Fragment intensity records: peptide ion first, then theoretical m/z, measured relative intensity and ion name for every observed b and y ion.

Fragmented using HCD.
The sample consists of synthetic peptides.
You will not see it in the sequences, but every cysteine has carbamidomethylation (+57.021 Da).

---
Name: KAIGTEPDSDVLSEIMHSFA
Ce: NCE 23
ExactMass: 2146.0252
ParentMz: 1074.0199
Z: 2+
Mz: [237.12,313.22,370.24,461.21,471.29,592.25,600.34,705.34,778.40,812.41,834.38,899.45,912.45,917.91,921.41,955.96,974.45,1009.97,1014.47,1029.50,1034.50,1113.54,1133.57,1226.63,1248.59,1335.62,1547.70]
relInt: [3,17,5,39,9,24,57,11,6,22,8,5,100,3,15,96,34,24,13,82,10,9,10,11,3,9,8]
label: ["y2+","b3+","b4+","y4+","b5+","y5+","b6+","y6+","b15++","b8+","y7+","b9+","b17++","y17++","y8+","b18++","y18++","y19++","b10+","b19++","y9+","b11+","y10+","b12+","y11+","y12+","y14+"]

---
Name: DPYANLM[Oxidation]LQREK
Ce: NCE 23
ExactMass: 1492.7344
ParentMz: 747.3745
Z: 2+
Mz: [147.11,213.09,376.15,432.26,447.19,524.28,559.80,560.32,561.23,641.33,673.40,674.31,689.86,820.43,933.52,1047.56,1118.60]
relInt: [2,2,4,4,4,1,4,3,2,7,2,4,100,3,3,5,2]
label: ["y1+","b2+","b3+","y3+","b4+","y8++","y9++","y4+","b5+","y10++","y5+","b6+","y11++","y6+","y7+","y8+","y9+"]

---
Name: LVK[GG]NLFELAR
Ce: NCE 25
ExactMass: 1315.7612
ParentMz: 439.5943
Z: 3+
Mz: [175.12,180.12,213.16,246.16,318.18,341.72,359.24,415.25,455.30,479.77,488.28,552.81,569.34,602.35,635.35,682.42,748.44,829.49,862.48,958.54]
relInt: [7,1,9,11,6,4,36,2,2,1,100,15,7,4,38,26,4,4,3,2]
label: ["y1+","y3++","b2+","y2+","y5++","b5++","y3+","b6++","b3+","b7++","y4+","y8++","b4+","y9++","y5+","b5+","y6+","b6+","y7+","b7+"]

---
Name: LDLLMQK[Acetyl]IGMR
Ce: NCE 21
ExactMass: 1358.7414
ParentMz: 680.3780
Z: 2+
Mz: [175.12,229.12,306.16,342.20,363.18,453.24,455.29,476.26,509.78,566.32,586.33,623.84,646.37,714.39,774.43,884.49,905.47,997.58,1018.55,1054.60,1131.64,1185.64,1246.66]
relInt: [13,8,18,57,67,6,35,34,13,50,23,6,30,12,66,26,100,38,35,11,9,7,2]
label: ["y1+","b2+","y2+","b3+","y3+","y7++","b4+","y4+","y8++","y9++","b5+","y10++","y5+","b6+","y6+","b7+","y7+","b8+","y8+","b9+","y9+","b10+","y10+"]

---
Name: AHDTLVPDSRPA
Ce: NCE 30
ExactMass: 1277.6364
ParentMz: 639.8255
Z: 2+
Mz: [187.11,209.10,324.13,425.18,430.24,538.26,546.78,595.30,604.31,637.33,642.32,741.39,849.41,854.47,955.52,1070.55]
relInt: [4,74,30,14,54,37,4,4,14,40,100,44,7,19,30,60]
label: ["y2+","b2+","b3+","b4+","y4+","b5+","b10++","b11++","y11++","b6+","y6+","y7+","b8+","y8+","y9+","y10+"]